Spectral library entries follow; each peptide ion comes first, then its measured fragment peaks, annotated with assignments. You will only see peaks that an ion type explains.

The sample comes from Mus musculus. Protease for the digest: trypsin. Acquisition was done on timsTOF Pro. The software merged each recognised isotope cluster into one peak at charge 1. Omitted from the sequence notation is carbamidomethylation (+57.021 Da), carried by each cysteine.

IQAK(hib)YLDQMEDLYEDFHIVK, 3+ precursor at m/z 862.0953
242.150; 2 <b2>
313.188; 2 <b3>
359.267; 1 <y3>
496.330; 1 <y4>
499.323; 2 <a4>
527.319; 6 <b4>
643.392; 2 <y5>
662.388; 2 <a5>
690.383; 2 <b5>
758.420; 3 <y6>
803.462; 10 <b6>
887.461; 9 <y7>
918.496; 3 <b7>
947.956; 2 <y15^2+>
1046.553; 3 <b8>
1050.527; 11 <y8>
1136.559; 2 <y17^2+>
1163.611; 3 <y9>
1236.109; 1 <y19^2+>
1278.628; 2 <y10>
1407.679; 2 <y11>
1421.659; 4 <b11>
1534.748; 3 <b12>
2057.955; 22 <y16>
2225.991; 2 <b17>
2325.125; 1 <y18-H2O>
2343.125; 47 <y18>
2454.167; 7 <y19-NH3>
2471.178; 4 <y19>
2584.264; 100 <p>
How sure: probable